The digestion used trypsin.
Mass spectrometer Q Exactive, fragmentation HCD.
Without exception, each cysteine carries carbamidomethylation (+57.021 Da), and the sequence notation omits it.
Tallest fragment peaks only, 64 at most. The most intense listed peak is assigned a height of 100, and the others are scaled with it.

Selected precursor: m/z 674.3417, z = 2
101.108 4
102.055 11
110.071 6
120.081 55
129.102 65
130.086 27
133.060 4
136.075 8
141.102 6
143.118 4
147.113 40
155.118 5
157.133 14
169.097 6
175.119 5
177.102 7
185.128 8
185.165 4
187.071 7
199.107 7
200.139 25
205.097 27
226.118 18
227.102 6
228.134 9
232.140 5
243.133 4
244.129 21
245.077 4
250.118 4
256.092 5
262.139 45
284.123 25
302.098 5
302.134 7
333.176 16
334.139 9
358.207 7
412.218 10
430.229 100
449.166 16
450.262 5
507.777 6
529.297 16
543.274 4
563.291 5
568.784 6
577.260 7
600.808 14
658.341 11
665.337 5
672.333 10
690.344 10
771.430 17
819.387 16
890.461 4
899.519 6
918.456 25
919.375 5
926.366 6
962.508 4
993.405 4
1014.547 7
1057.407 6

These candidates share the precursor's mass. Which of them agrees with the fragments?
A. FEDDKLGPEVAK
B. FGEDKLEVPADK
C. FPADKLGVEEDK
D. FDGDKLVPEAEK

Answer: B
b and y ions matched in the spectrum: 2 for A, 19 for B, 3 for C and 2 for D.

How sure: very strong
Ion assignments:
101.108 K immonium
102.055 E immonium
120.081 F immonium
129.102 y1-H2O
130.086 y1-NH3
141.102 int(PA-CO)
147.113 y1
169.097 int(PA)
177.102 a2
187.071 int(GE)
205.097 b2
243.133 int(LE)
244.129 y2-H2O
245.077 int(ED)
262.139 y2
284.123 int(PAD)
302.098 int(GED)
333.176 y3
334.139 b3
412.218 y4-H2O
430.229 y4
449.166 b4
450.262 y8++
507.777 y9++
529.297 y5
563.291 y10-H2O++
577.260 b5
600.808 y11++
658.341 y6
665.337 p-H2O++
672.333 b6-H2O
690.344 b6
771.430 y7
819.387 b7
890.461 a8
899.519 y8
918.456 b8
1014.547 y9